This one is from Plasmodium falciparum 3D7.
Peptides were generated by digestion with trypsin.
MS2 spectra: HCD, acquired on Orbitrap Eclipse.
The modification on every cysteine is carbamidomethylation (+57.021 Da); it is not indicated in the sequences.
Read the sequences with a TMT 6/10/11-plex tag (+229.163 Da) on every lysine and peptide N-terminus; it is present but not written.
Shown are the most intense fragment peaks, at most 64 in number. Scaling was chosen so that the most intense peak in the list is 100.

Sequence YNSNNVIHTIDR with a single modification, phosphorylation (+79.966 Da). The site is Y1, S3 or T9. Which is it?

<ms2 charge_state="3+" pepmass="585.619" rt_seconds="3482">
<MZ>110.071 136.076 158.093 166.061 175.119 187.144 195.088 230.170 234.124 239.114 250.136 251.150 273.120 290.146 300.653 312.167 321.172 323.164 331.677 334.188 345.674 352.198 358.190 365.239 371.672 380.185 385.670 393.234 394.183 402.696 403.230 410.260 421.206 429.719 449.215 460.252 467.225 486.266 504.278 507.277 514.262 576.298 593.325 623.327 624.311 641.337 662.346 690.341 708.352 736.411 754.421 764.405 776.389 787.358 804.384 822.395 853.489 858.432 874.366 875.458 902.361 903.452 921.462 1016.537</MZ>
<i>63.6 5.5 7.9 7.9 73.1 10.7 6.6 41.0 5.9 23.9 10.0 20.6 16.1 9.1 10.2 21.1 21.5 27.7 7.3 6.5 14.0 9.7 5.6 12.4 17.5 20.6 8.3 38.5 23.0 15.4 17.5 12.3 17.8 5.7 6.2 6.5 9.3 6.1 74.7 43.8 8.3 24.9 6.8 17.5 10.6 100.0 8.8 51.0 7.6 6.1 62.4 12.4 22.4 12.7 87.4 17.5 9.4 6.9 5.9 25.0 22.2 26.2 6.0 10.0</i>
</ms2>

Compatible with b1 at 393.234 and b2 at 507.277: S3. Not compatible: Y1. Putting the modification on S3 matches y4 at 504.278, y5 at 641.337 and y6 at 754.421; putting it on T9 does not. Localized to S3: YNS[Phospho]NNVIHTIDR.

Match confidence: very high, 99%
Explained peaks:
110.071 imm(H)
136.076 imm(Y)
158.093 y1-NH3
175.119 y1
230.170 tag ion
239.114 internal HT
251.150 internal IH
273.120 y2-NH3
290.146 y2
312.167 y5-H2O++
321.172 y5++
334.188 internal IHT-H2O
352.198 internal IHT
365.239 a1
393.234 b1
403.230 y3
467.225 internal HTID
486.266 y4-H2O
504.278 y4
507.277 b2
576.298 b3-H3PO4
623.327 y5-H2O
624.311 y5-NH3
641.337 y5
690.341 b4-H3PO4
736.411 y6-H2O
754.421 y6
804.384 b5-H3PO4
853.489 y7
874.366 a5
902.361 b5
903.452 b6-H3PO4
1016.537 b7-H3PO4